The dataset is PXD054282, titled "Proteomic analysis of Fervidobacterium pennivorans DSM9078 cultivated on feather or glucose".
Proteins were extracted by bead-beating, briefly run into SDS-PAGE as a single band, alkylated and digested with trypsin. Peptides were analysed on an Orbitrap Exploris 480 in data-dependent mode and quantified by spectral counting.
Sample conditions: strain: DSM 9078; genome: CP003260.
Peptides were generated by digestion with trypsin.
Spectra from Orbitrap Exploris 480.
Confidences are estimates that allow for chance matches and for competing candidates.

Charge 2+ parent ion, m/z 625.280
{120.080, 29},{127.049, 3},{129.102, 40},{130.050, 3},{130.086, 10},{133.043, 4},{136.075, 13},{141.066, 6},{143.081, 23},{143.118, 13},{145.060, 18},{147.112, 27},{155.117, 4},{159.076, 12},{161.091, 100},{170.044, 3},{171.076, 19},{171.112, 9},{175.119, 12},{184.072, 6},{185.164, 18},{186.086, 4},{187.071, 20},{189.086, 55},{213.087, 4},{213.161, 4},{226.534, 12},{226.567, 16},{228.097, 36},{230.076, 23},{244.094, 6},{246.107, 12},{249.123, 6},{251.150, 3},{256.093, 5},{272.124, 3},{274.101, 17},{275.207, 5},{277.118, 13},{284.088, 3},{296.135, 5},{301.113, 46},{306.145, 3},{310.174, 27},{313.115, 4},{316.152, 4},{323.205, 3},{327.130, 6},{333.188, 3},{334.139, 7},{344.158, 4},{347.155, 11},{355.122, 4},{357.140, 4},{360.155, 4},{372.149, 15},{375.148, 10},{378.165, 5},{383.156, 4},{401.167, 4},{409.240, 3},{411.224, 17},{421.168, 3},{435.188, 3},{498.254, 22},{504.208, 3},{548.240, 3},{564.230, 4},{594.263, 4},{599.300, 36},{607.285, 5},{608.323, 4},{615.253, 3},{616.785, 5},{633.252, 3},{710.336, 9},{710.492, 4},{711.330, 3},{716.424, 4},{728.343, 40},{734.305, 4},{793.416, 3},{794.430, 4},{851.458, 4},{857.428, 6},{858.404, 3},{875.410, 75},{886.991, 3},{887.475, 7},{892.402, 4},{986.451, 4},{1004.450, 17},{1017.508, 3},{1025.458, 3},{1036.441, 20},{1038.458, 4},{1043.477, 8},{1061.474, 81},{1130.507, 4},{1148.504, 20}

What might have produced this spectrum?
TSGEFETSTYK
ID confidence: 99%

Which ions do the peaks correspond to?
147.11 = y1 +K | 310.17 = y2 +Y | 411.22 = y3 +T | 498.25 = y4 +S | 599.30 = y5 +T | 728.34 = y6 +E | 875.41 = y7 +F | 1004.45 = y8 +E | 1061.47 = y9 +G | 1148.50 = y10 +S | 189.09 = b2 +TS | 246.11 = b3 +G | 375.15 = b4 +E | 129.10 = y1-H2O | 130.09 = y1-NH3 | 710.34 = y6-H2O | 986.45 = y8-H2O | 171.08 = b2-H2O | 228.10 = b3-H2O | 357.14 = b4-H2O | 504.21 = b5-H2O | 633.25 = b6-H2O | 161.09 = a2 | 347.16 = a4 | 127.05 = SG-H2O internal | 145.06 = SG internal | 159.08 = GE-CO internal | 187.07 = GE internal | 249.12 = EF-CO internal | 256.09 = SGE-H2O internal | 274.10 = SGE internal | 277.12 = EF internal | 334.14 = GEF internal | 360.16 = FET-H2O internal | 378.17 = FET internal | 421.17 = SGEF internal | 120.08 = imm F | 136.08 = imm Y

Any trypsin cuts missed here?
None.

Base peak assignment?
Identity of m/z 161.091: a2 - the first 2 residues (TS), charge 1+, minus CO.

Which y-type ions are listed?
y1, y2, y3, y4, y5, y6, y7, y8, y9 and y10.

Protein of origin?
Zn-dependent hydrolase, glyoxylase (Ferpe_0601, H9UB38), residues 16 to 26.